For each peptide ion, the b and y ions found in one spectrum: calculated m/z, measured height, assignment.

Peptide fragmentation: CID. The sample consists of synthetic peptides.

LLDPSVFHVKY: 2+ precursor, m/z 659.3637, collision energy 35
MZ 227.175 INT 12 b2; MZ 310.176 INT 21 y2; MZ 342.202 INT 36 b3; MZ 347.190 INT 1 y5²⁺; MZ 409.245 INT 8 y3; MZ 439.255 INT 1 b4; MZ 440.240 INT 3 y7²⁺; MZ 455.245 INT 1 b8²⁺;
MZ 488.766 INT 90 y8²⁺; MZ 504.779 INT 1 b9²⁺; MZ 526.287 INT 2 b5; MZ 546.280 INT 84 y9²⁺; MZ 546.303 INT 84 y4; MZ 568.827 INT 18 b10²⁺; MZ 602.822 INT 8 y10²⁺; MZ 625.356 INT 9 b6;
MZ 693.372 INT 21 y5; MZ 772.424 INT 6 b7; MZ 792.440 INT 5 y6; MZ 879.472 INT 6 y7; MZ 909.483 INT 10 b8; MZ 976.525 INT 100 y8; MZ 1008.551 INT 31 b9; MZ 1091.552 INT 45 y9;
MZ 1136.646 INT 1 b10; MZ 1204.636 INT 1 y10

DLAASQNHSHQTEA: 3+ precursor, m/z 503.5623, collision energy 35
MZ 219.098 INT 1 y2; MZ 229.118 INT 9 b2; MZ 293.135 INT 1 y5²⁺; MZ 300.155 INT 3 b3; MZ 320.145 INT 1 y3; MZ 371.193 INT 1 b4; MZ 405.180 INT 1 y7²⁺; MZ 419.196 INT 1 b8²⁺;
MZ 448.204 INT 1 y4; MZ 458.225 INT 1 b5; MZ 462.202 INT 1 y8²⁺; MZ 462.712 INT 1 b9²⁺; MZ 526.231 INT 1 y9²⁺; MZ 531.242 INT 1 b10²⁺; MZ 569.747 INT 6 y10²⁺; MZ 585.263 INT 1 y5;
MZ 586.283 INT 1 b6; MZ 595.271 INT 1 b11²⁺; MZ 605.266 INT 15 y11²⁺; MZ 640.784 INT 100 y12²⁺; MZ 645.795 INT 1 b12²⁺; MZ 672.295 INT 1 y6; MZ 697.326 INT 1 y13²⁺; MZ 700.326 INT 1 b7;
MZ 710.316 INT 5 b13²⁺; MZ 809.354 INT 1 y7; MZ 837.385 INT 1 b8; MZ 923.397 INT 1 y8; MZ 1138.487 INT 1 y10

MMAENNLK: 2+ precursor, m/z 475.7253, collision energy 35
MZ 147.113 INT 1 y1; MZ 260.197 INT 1 y2; MZ 263.088 INT 22 b2; MZ 309.166 INT 1 y5²⁺; MZ 334.125 INT 6 b3; MZ 344.685 INT 1 y6²⁺; MZ 374.240 INT 1 y3; MZ 410.205 INT 5 y7²⁺;
MZ 463.168 INT 2 b4; MZ 488.283 INT 5 y4; MZ 577.211 INT 1 b5; MZ 617.325 INT 11 y5; MZ 688.362 INT 100 y6; MZ 691.254 INT 1 b6; MZ 804.338 INT 1 b7; MZ 819.403 INT 18 y7

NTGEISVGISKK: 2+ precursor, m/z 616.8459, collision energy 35
MZ 216.098 INT 25 b2; MZ 273.119 INT 4 b3; MZ 275.208 INT 3 y2; MZ 316.211 INT 1 y6²⁺; MZ 359.727 INT 1 y7²⁺; MZ 362.240 INT 24 y3; MZ 402.162 INT 23 b4; MZ 416.269 INT 5 y8²⁺;
MZ 475.324 INT 7 y4; MZ 480.790 INT 7 y9²⁺; MZ 509.301 INT 77 y10²⁺; MZ 515.246 INT 10 b5; MZ 532.345 INT 45 y5; MZ 543.793 INT 3 b11²⁺; MZ 559.824 INT 59 y11²⁺; MZ 602.278 INT 4 b6;
MZ 631.414 INT 22 y6; MZ 701.346 INT 4 b7; MZ 718.446 INT 100 y7; MZ 758.368 INT 2 b8; MZ 831.530 INT 77 y8; MZ 871.452 INT 6 b9; MZ 958.484 INT 3 b10; MZ 960.572 INT 19 y9;
MZ 1017.594 INT 78 y10; MZ 1086.579 INT 6 b11; MZ 1118.642 INT 1 y11

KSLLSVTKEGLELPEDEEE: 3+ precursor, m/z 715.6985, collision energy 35
MZ 265.171 INT 1 b5²⁺; MZ 277.103 INT 3 y2; MZ 329.218 INT 1 b3; MZ 365.229 INT 1 b7²⁺; MZ 406.146 INT 1 y3; MZ 429.276 INT 2 b8²⁺; MZ 442.302 INT 2 b4; MZ 493.798 INT 2 b9²⁺;
MZ 521.173 INT 3 y4; MZ 522.308 INT 2 b10²⁺; MZ 529.334 INT 2 b5; MZ 578.850 INT 5 b11²⁺; MZ 628.403 INT 6 b6; MZ 643.372 INT 31 b12²⁺; MZ 650.215 INT 1 y5; MZ 699.914 INT 100 b13²⁺;
MZ 708.822 INT 1 y12²⁺; MZ 729.451 INT 6 b7; MZ 747.268 INT 36 y6; MZ 748.440 INT 13 b14²⁺; MZ 759.346 INT 2 y13²⁺; MZ 808.880 INT 1 y14²⁺; MZ 812.961 INT 7 b15²⁺; MZ 852.397 INT 1 y15²⁺;
MZ 857.545 INT 1 b8; MZ 860.352 INT 12 y7; MZ 870.475 INT 9 b16²⁺; MZ 934.996 INT 46 b17²⁺; MZ 965.481 INT 1 y17²⁺; MZ 986.588 INT 1 b9; MZ 989.395 INT 3 y8; MZ 999.518 INT 85 b18²⁺;
MZ 1008.997 INT 2 y18²⁺; MZ 1043.609 INT 1 b10; MZ 1102.479 INT 1 y9; MZ 1156.694 INT 1 b11; MZ 1159.500 INT 1 y10; MZ 1285.736 INT 1 b12; MZ 1288.543 INT 1 y11

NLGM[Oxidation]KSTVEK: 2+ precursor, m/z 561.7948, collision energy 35
MZ 228.134 INT 20 b2; MZ 276.155 INT 20 y2; MZ 282.155 INT 1 y5²⁺; MZ 285.156 INT 11 b3; MZ 324.163 INT 1 b6²⁺; MZ 346.203 INT 2 y6²⁺; MZ 374.687 INT 2 b7²⁺; MZ 375.224 INT 6 y3;
MZ 419.721 INT 5 y7²⁺; MZ 424.221 INT 2 b8²⁺; MZ 432.191 INT 16 b4; MZ 448.231 INT 88 y8²⁺; MZ 476.271 INT 8 y4; MZ 488.742 INT 3 b9²⁺; MZ 504.773 INT 45 y9²⁺; MZ 647.318 INT 4 b6;
MZ 691.398 INT 31 y6; MZ 748.366 INT 5 b7; MZ 838.434 INT 17 y7; MZ 847.434 INT 23 b8; MZ 895.455 INT 100 y8; MZ 976.477 INT 33 b9; MZ 1008.539 INT 1 y9

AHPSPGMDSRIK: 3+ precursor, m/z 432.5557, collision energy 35
MZ 147.113 INT 1 y1; MZ 197.098 INT 1 b4²⁺; MZ 208.653 INT 1 y3²⁺; MZ 209.103 INT 20 b2; MZ 252.169 INT 2 y4²⁺; MZ 260.197 INT 1 y2; MZ 274.135 INT 1 b6²⁺; MZ 306.156 INT 1 b3;
MZ 309.682 INT 1 y5²⁺; MZ 339.655 INT 1 b7²⁺; MZ 375.202 INT 1 y6²⁺; MZ 393.188 INT 1 b4; MZ 397.169 INT 1 b8²⁺; MZ 416.298 INT 1 y3; MZ 440.685 INT 1 b9²⁺; MZ 452.239 INT 5 y8²⁺;
MZ 490.241 INT 1 b5; MZ 495.755 INT 1 y9²⁺; MZ 503.330 INT 1 y4; MZ 518.735 INT 1 b10²⁺; MZ 544.282 INT 100 y10²⁺; MZ 547.262 INT 1 b6; MZ 575.277 INT 1 b11²⁺; MZ 612.811 INT 1 y11²⁺;
MZ 618.357 INT 1 y5; MZ 678.303 INT 1 b7; MZ 749.397 INT 1 y6; MZ 793.330 INT 1 b8; MZ 806.419 INT 1 y7; MZ 903.472 INT 1 y8; MZ 990.504 INT 1 y9

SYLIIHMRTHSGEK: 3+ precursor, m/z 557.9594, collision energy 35
MZ 167.092 INT 1 y3²⁺; MZ 251.103 INT 14 b2; MZ 276.155 INT 2 y2; MZ 333.177 INT 1 y3; MZ 364.187 INT 11 b3; MZ 364.211 INT 11 b6²⁺; MZ 407.712 INT 2 y7²⁺; MZ 420.209 INT 2 y4;
MZ 473.232 INT 6 y8²⁺; MZ 477.271 INT 6 b4; MZ 507.781 INT 2 b8²⁺; MZ 541.762 INT 18 y9²⁺; MZ 590.355 INT 2 b5; MZ 598.304 INT 19 y10²⁺; MZ 654.846 INT 50 y11²⁺; MZ 658.315 INT 2 y6;
MZ 670.351 INT 2 b11²⁺; MZ 698.861 INT 4 b12²⁺; MZ 711.388 INT 100 y12²⁺; MZ 727.414 INT 3 b6; MZ 763.383 INT 10 b13²⁺; MZ 792.919 INT 4 y13²⁺; MZ 814.417 INT 1 y7; MZ 858.454 INT 2 b7;
MZ 945.457 INT 1 y8; MZ 1014.555 INT 1 b8; MZ 1082.516 INT 1 y9; MZ 1396.715 INT 1 b12

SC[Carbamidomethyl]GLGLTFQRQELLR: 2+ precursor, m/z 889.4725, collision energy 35
MZ 248.070 INT 1 b2; MZ 288.203 INT 9 y2; MZ 305.091 INT 19 b3; MZ 401.287 INT 70 y3; MZ 418.175 INT 5 b4; MZ 471.778 INT 2 y7²⁺; MZ 475.197 INT 5 b5; MZ 530.330 INT 16 y4;
MZ 545.312 INT 12 y8²⁺; MZ 588.281 INT 8 b6; MZ 595.836 INT 11 y9²⁺; MZ 652.378 INT 6 y10²⁺; MZ 658.388 INT 50 y5; MZ 680.888 INT 19 y11²⁺; MZ 689.329 INT 20 b7; MZ 689.333 INT 20 b12²⁺;
MZ 737.430 INT 18 y12²⁺; MZ 745.875 INT 5 b13²⁺; MZ 765.941 INT 48 y13²⁺; MZ 802.417 INT 4 b14²⁺; MZ 814.489 INT 15 y6; MZ 836.397 INT 13 b8; MZ 845.956 INT 27 y14²⁺; MZ 942.548 INT 7 y7;
MZ 964.456 INT 4 b9; MZ 1089.616 INT 5 y8; MZ 1120.557 INT 36 b10; MZ 1190.664 INT 8 y9; MZ 1248.615 INT 17 b11; MZ 1303.748 INT 2 y10; MZ 1360.770 INT 12 y11; MZ 1377.658 INT 100 b12;
MZ 1473.854 INT 2 y12; MZ 1490.742 INT 31 b13; MZ 1530.875 INT 2 y13; MZ 1603.826 INT 92 b14

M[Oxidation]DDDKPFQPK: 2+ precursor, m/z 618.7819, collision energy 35
MZ 244.166 INT 73 y2; MZ 263.070 INT 19 b2; MZ 308.676 INT 1 y5²⁺; MZ 311.113 INT 1 b5²⁺; MZ 372.224 INT 12 y3; MZ 372.724 INT 12 y6²⁺; MZ 378.097 INT 30 b3; MZ 430.237 INT 19 y7²⁺;
MZ 433.173 INT 2 b7²⁺; MZ 487.751 INT 59 y8²⁺; MZ 493.124 INT 91 b4; MZ 497.203 INT 1 b8²⁺; MZ 519.293 INT 10 y4; MZ 545.264 INT 9 y9²⁺; MZ 545.729 INT 9 b9²⁺; MZ 718.271 INT 2 b6;
MZ 744.440 INT 89 y6; MZ 859.467 INT 45 y7; MZ 865.340 INT 12 b7; MZ 974.494 INT 21 y8; MZ 993.398 INT 100 b8; MZ 1089.521 INT 9 y9; MZ 1090.451 INT 3 b9